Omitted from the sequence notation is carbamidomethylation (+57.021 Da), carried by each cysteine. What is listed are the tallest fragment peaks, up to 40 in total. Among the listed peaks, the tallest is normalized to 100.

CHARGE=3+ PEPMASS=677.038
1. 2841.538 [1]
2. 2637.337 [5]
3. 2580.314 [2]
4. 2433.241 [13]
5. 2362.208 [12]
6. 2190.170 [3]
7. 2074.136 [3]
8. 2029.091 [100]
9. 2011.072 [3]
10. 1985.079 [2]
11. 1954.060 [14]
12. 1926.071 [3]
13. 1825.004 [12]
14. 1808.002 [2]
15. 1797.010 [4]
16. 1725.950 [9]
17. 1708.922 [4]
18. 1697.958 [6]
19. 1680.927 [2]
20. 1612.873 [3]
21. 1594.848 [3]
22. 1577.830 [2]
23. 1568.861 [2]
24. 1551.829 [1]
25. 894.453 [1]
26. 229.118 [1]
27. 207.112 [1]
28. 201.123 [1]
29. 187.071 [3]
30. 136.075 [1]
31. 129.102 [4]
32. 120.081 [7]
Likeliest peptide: RINRYGYFRATITIVEG, fairly high
Modified residues: none
Molecular formula: C92H145N27O25
Calculated monoisotopic mass: 2028.0905 Da
Ions assigned:
1. 2841.538 [1] (unknown)
2. 2637.337 [5] (unknown)
3. 2580.314 [2] (unknown)
4. 2433.241 [13] (unknown)
5. 2362.208 [12] (unknown)
6. 2190.170 [3] (unknown)
7. 2074.136 [3] (unknown)
8. 2029.091 [100] (precursor)
9. 2011.072 [3] (unknown)
10. 1985.079 [2] (unknown)
11. 1954.060 [14] (b16)
12. 1926.071 [3] (a16)
13. 1825.004 [12] (b15)
14. 1808.002 [2] (b15-NH3)
15. 1797.010 [4] (unknown)
16. 1725.950 [9] (b14)
17. 1708.922 [4] (b14-NH3)
18. 1697.958 [6] (a14)
19. 1680.927 [2] (unknown)
20. 1612.873 [3] (b13)
21. 1594.848 [3] (b13-H2O)
22. 1577.830 [2] (unknown)
23. 1568.861 [2] (unknown)
24. 1551.829 [1] (unknown)
25. 894.453 [1] (unknown)
26. 229.118 [1] (unknown)
27. 207.112 [1] (unknown)
28. 201.123 [1] (unknown)
29. 187.071 [3] (y2-H2O)
30. 136.075 [1] (Y immonium)
31. 129.102 [4] (unknown)
32. 120.081 [7] (F immonium)

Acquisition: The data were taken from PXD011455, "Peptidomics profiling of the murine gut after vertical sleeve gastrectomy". Sample origin: Mus musculus. The sample: extract: 80% acetonitrile supernatant, HLB solid phase extraction, reduced and alkylated peptides. Peptides analyzed as is, no protease digest. Instrument of acquisition: Q Exactive.